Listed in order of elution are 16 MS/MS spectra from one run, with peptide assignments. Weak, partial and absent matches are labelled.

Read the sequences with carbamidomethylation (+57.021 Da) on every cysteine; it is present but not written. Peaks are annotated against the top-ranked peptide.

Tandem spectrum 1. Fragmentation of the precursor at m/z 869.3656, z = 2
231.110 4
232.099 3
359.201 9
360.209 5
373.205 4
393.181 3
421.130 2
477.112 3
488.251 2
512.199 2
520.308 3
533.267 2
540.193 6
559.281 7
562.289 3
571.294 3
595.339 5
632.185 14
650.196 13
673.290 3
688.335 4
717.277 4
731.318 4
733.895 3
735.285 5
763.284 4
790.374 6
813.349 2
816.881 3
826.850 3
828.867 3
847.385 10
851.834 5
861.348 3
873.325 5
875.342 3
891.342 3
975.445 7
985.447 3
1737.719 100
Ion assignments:
y3 359.201
y4 488.251
y5 559.281
b5-H2O 632.185
b5 650.196
y14-H2O++ 731.318
a6 735.285
b6 763.284
y8 790.374
y9 847.385
b7-H2O 873.325
b7 891.342
y10 975.445
parent 1737.719
Interpretation: EEEDM[Oxidation]IQGGSSAESPR
Assignment confidence: 90%
Matched intensity: 69%

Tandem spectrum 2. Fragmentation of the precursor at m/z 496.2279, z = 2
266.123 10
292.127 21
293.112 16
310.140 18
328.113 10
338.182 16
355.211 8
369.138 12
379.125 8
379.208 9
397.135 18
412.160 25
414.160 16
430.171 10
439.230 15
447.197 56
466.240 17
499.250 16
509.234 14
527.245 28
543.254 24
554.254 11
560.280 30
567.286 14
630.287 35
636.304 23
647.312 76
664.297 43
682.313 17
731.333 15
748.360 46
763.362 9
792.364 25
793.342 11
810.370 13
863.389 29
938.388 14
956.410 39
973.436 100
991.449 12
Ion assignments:
b3-NH3 328.113
b4-H2O 414.160
y5-NH3 543.254
y5 560.280
y6-NH3 630.287
y6 647.312
y7-NH3 731.333
y7 748.360
parent 991.449
Interpretation: NETSNSSPR
Assignment confidence: 80%

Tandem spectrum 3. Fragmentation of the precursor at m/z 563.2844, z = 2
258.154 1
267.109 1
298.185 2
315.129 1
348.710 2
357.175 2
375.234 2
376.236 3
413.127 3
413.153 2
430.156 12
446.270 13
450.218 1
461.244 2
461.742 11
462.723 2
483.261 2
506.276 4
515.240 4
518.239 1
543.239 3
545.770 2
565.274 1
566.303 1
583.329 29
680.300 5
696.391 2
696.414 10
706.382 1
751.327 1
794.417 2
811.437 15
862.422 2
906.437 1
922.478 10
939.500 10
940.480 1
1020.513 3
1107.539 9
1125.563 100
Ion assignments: -
Interpretation: no peptide assigned

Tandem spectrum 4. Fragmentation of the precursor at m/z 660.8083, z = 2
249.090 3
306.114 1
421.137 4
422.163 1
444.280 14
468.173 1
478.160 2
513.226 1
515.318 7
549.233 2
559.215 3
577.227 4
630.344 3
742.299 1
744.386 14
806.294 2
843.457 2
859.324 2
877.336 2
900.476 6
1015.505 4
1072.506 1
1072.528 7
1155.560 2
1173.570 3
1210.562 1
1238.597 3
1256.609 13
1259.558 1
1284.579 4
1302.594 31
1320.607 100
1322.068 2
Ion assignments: -
Interpretation: no reliable match

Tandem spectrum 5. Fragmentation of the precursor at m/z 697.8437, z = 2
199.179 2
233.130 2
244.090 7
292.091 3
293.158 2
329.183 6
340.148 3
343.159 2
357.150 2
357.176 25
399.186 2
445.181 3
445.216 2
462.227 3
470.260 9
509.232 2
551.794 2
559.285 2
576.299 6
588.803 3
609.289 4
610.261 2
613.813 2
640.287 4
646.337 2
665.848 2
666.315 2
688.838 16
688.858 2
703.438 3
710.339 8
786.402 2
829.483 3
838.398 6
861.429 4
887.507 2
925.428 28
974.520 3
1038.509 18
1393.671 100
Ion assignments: -
Interpretation: none found

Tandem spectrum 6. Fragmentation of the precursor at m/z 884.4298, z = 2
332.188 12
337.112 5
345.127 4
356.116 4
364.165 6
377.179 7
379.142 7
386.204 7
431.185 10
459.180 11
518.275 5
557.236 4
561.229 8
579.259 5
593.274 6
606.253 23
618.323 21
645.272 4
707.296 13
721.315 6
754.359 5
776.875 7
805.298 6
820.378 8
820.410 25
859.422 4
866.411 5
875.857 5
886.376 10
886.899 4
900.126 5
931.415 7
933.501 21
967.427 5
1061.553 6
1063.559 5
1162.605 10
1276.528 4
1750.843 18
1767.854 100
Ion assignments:
y3 332.188
internal QFT 377.179
y4-NH3 386.204
a4 431.185
b4 459.180
b5 606.253
y6 618.323
b6 707.296
y14++ 776.875
y8 820.410
b8-NH3 931.415
y9 933.501
y10 1061.553
y11 1162.605
Interpretation: SQDQFTQLTTTNAANK
Assignment confidence: 99%
Matched intensity: 42%

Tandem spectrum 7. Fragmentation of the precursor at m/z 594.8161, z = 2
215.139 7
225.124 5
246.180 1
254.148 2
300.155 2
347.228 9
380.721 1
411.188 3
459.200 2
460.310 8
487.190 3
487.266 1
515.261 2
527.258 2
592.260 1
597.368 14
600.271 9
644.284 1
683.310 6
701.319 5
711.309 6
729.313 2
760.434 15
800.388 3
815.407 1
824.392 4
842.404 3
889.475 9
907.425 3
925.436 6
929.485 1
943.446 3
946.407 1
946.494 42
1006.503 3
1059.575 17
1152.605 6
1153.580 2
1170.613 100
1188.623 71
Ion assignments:
a2 215.139
b2-H2O 225.124
y2 246.180
b3 300.155
y3 347.228
y6++ 380.721
b4-H2O 411.188
y4 460.310
internal GEYH 487.190
internal YHLT 515.261
b5 592.260
y5 597.368
a6 701.319
b6-H2O 711.309
b6 729.313
y6 760.434
b7-H2O 824.392
b7 842.404
y7 889.475
b8-H2O 925.436
b8 943.446
y8 946.494
y9 1059.575
parent 1188.623
Interpretation: ELGEYHLTVK
Assignment confidence: 99%
Matched intensity: 62%

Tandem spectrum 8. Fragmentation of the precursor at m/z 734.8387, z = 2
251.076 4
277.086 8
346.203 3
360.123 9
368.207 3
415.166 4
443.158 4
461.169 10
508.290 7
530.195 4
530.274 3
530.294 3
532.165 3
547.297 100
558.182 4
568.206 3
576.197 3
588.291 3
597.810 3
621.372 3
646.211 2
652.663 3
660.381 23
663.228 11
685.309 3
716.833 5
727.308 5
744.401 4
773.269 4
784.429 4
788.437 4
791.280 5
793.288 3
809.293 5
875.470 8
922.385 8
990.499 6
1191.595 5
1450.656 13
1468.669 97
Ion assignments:
b2 277.086
b3-H2O 360.123
b4-H2O 461.169
y5-NH3 530.274
y5 547.297
b5-H2O 576.197
y11-NH3++ 588.291
y6 660.381
b6-H2O 663.228
y7 788.437
b7-H2O 791.280
b7 809.293
y8 875.470
b8 922.385
y9 990.499
parent 1468.669
Interpretation: EM[Oxidation]TTDSQLPGFAR
Assignment confidence: 99%
Matched intensity: 76%

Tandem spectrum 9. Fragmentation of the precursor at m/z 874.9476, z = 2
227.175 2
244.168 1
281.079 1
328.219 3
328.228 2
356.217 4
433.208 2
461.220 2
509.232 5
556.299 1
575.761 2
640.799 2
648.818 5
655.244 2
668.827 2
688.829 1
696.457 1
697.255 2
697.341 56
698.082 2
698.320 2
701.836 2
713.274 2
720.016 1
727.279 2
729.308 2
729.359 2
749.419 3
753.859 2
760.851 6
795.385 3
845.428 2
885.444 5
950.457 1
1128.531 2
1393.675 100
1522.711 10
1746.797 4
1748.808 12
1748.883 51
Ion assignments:
b2 227.175
y2 244.168
a3 328.219
b3 356.217
internal PPAQD 509.232
y12++ 648.818
y13-NH3++ 688.829
y13++ 697.341
b7 749.419
y8 885.444
y10 1128.531
y13 1393.675
y14 1522.711
parent 1748.883
Interpretation: IIEPPAQDPCLEAAPK
Assignment confidence: 90%
Matched intensity: 80%

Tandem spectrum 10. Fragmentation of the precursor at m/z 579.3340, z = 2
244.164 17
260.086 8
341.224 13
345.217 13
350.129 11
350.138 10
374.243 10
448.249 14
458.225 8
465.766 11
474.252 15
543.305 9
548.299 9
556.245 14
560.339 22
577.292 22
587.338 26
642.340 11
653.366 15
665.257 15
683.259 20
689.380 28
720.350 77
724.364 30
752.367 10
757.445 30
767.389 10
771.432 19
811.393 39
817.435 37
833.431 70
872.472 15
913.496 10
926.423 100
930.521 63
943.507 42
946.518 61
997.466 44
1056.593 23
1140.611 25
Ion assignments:
y3 374.243
internal LQES 458.225
y8++ 465.766
y5-NH3 543.305
y5 560.339
y6 689.380
b7-NH3 767.389
y7 817.435
y8-NH3 913.496
y8 930.521
Interpretation: NILQESVLNK
Assignment confidence: 85%
Matched intensity: 20%

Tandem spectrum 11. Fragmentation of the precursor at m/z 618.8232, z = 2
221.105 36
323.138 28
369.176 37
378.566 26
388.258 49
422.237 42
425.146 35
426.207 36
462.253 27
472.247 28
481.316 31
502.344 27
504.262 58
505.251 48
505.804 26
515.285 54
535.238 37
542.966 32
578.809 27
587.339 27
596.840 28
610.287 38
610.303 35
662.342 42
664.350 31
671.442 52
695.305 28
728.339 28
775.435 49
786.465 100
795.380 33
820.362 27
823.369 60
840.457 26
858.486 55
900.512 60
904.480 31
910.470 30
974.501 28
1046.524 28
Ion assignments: -
Interpretation: unassigned

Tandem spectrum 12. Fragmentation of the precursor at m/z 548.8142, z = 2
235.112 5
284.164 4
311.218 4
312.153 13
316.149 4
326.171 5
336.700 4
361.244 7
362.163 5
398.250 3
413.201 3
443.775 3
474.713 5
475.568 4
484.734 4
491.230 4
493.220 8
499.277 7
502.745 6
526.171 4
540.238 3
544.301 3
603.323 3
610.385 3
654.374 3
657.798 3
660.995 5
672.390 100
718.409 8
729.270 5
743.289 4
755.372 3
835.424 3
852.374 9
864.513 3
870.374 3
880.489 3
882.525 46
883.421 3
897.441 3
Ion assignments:
a3 284.164
b3 312.153
internal DVT 316.149
internal DPI 326.171
y6++ 336.700
y3 361.244
internal PDVT 413.201
y9++ 499.277
y6-H2O 654.374
y6 672.390
y8-H2O 864.513
y8 882.525
Interpretation: VDPIPDVTIK
Assignment confidence: 99%
Matched intensity: 62%

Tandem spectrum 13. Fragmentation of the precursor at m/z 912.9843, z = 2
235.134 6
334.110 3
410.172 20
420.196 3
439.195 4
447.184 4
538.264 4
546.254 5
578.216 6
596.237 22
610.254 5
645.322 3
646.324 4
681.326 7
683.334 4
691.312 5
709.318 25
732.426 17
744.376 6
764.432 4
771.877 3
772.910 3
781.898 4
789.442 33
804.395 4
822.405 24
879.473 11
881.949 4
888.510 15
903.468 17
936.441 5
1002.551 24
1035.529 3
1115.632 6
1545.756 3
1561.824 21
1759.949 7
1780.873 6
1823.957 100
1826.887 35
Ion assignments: -
Interpretation: unidentified

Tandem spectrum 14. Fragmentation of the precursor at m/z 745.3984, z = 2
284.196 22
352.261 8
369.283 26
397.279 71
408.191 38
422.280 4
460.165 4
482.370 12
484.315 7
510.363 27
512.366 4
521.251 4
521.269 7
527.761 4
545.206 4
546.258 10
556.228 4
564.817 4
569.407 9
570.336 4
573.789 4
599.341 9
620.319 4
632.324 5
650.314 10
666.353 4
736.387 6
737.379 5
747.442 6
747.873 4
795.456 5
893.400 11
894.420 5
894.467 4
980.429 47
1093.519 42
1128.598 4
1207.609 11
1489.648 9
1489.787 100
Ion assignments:
b3 284.196
a4 369.283
b4 397.279
y3 408.191
internal SNEE 460.165
a5 482.370
b5 510.363
y4 521.269
y5 650.314
parent-H2O++ 736.387
y7 893.400
y8 980.429
y9 1093.519
parent 1489.787
Interpretation: LGLLISNEEITCK
Assignment confidence: 99%
Matched intensity: 75%

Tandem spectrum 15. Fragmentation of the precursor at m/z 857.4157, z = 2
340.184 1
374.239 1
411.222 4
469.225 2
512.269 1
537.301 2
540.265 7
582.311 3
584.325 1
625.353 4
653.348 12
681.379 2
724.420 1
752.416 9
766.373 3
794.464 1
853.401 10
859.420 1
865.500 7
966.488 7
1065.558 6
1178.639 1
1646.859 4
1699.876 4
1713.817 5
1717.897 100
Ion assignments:
parent 1713.817
Interpretation: M[Oxidation]IDSSLEFDTALIDK
Assignment confidence: 60%

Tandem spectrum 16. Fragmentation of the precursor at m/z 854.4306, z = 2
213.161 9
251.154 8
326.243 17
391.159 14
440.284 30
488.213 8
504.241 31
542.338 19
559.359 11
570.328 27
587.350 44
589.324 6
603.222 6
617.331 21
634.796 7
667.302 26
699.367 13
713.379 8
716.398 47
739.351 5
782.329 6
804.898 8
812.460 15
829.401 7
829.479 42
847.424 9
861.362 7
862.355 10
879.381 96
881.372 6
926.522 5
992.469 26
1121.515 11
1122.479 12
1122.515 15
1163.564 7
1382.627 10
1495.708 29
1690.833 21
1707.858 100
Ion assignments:
b2 213.161
b3 326.243
internal NFE 391.159
b4 440.284
y4 504.241
a5 559.359
b5-NH3 570.328
b5 587.350
y10++ 634.796
y5 667.302
b6-NH3 699.367
b6 716.398
y12-H2O++ 739.351
y6 782.329
y13++ 804.898
b7-NH3 812.460
b7 829.479
y7-H2O 861.362
y7-NH3 862.355
y7 879.381
b8 926.522
y8 992.469
y9 1121.515
y9 13C 1122.515
y11 1382.627
y12 1495.708
parent 1707.858
Interpretation: VLLNFELPDYQNDK
Assignment confidence: 99%
Matched intensity: 83%

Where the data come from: The analysed material came from Saccharomyces cerevisiae. Protease: trypsin. MS/MS acquired on timsTOF Pro.